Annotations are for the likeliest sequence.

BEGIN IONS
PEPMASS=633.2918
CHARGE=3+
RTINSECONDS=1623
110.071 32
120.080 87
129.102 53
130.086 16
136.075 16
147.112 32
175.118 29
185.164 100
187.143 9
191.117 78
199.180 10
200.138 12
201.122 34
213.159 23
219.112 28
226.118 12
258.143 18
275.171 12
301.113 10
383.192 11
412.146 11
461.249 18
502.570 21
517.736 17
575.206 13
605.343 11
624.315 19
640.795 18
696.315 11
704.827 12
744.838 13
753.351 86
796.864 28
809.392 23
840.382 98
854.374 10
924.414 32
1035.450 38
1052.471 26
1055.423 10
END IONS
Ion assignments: [(175.118, "y1"), (640.795, "y11^2"), (704.827, "y12^2"), (753.351, "y13^2"), (796.864, "y14^2"), (840.382, "y15^2"), (219.112, "b2"), (696.315, "y12-NH3^2"), (744.838, "y13-NH3^2"), (191.117, "a2"), (226.118, "PQ internal"), (120.080, "imm. F")]
Shortlist:
1. AFSSPQEEEEAGFTGRR (90%)
PTMs: none
Formula: C80H120N24O30
Error: -3.5 ppm
Intensity explained: 44%
Backbone bonds with an ion: 6 of 16
Protein: Elongin-A (ELOA, Q14241)
Observed mass: 1896.854 Da
Order not fixed by the main ion series: A1-F2, E7-R16

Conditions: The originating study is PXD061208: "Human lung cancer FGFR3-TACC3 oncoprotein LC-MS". organism=Homo sapiens. Conditions of this sample: strain: A549; material: cell lysate immunoprecipitate; genotype: FGFR3 overexpression; extract: anti-FLAG immunoprecipitation. The digestion used trypsin. Fragmentation: HCD; instrument: Orbitrap Exploris 480.